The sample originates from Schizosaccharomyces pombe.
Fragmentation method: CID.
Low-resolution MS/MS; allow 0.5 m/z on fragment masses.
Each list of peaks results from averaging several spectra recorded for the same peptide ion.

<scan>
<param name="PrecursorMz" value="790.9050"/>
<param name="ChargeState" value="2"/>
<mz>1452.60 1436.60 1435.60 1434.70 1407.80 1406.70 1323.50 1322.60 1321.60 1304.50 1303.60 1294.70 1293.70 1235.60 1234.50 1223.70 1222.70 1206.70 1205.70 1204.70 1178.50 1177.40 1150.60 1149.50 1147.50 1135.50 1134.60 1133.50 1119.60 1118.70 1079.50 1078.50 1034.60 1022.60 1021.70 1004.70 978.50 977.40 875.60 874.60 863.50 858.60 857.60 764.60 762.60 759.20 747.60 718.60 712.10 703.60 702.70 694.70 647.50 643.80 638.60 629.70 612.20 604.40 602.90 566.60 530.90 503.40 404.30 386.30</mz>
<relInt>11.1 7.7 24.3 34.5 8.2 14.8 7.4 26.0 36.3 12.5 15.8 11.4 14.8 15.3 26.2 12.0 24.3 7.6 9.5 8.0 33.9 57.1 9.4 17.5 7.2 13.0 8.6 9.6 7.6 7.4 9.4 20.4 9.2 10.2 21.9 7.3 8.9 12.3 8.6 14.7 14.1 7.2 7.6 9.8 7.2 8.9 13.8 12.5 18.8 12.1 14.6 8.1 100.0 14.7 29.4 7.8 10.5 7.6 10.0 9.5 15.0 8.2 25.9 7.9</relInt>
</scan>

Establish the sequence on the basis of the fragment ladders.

The precursor ion at m/z 790.9050 carries charge 2+, so its neutral mass is 1579.795 Da.

y ladder, read from the C-terminal end, beginning with water plus a proton (19.018):
y(n) 404.30: +385.28 = an unresolved gap
y(n) 503.40: +99.10 = V
y(n) 604.40: +101.00 = T
y(n) 874.60: +270.20 = a gap that could be N + R
y(n) 1021.70: +147.10 = F
y(n) 1135.50: +113.80 = N
y(n) 1222.70: +87.20 = S
y(n) 1293.70: +71.00 = A
Going from the last y ion to the whole peptide (MH+): 287.10 = a gap that could be M + R, or T + W

b series, N-terminal end first, starting from the mass of a proton (1.007):
b(n) 863.50: +862.49 = an unresolved gap
b(n) 977.40: +113.90 = N
b(n) 1078.50: +101.10 = T
b(n) 1177.40: +98.90 = V
b(n) 1234.50: +57.10 = G
b(n) 1321.60: +87.10 = S
b(n) 1434.70: +113.10 = L/I
Difference between MH+ less water and the last b ion: 128.09 = K/Q

Across the two ladders, b 863.50 to the complement of y 874.60: 156.29 = R

The steps fix <gap 287.10>ASNFRNTVGSL(K/Q), where a mass stands for residues that they leave open. Any L could be I.

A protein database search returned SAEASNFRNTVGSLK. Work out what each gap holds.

Gap 287.10 -> SAE (287.112)
The whole peptide comes to 1579.795 Da, against 1579.795 measured.

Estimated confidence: 99%
Peak assignments: 404.30: y4, 503.40: y5, 604.40: y6, 874.60: y8, 1021.70: y9, 1135.50: y10, 1222.70: y11, 1293.70: y12, 647.50: y12(2+), 712.10: y13(2+), 747.60: y14(2+), 863.50: b8, 977.40: b9, 1078.50: b10, 1177.40: b11, 1234.50: b12, 1321.60: b13, 1434.70: b14, 386.30: y4-H2O, 857.60: y8-NH3, 1004.70: y9-NH3, 1118.70: y10-NH3, 1204.70: y11-H2O, 1303.60: b13-H2O, 1406.70: a14, 875.60: y8+i, 978.50: b9+i, 1022.60: y9+i, 1079.50: b10+i, 1178.50: b11+i, 1223.70: y11+i, 1235.60: b12+i, 1294.70: y12+i, 1304.50: b13-H2O+i, 1322.60: b13+i, 1435.60: b14+i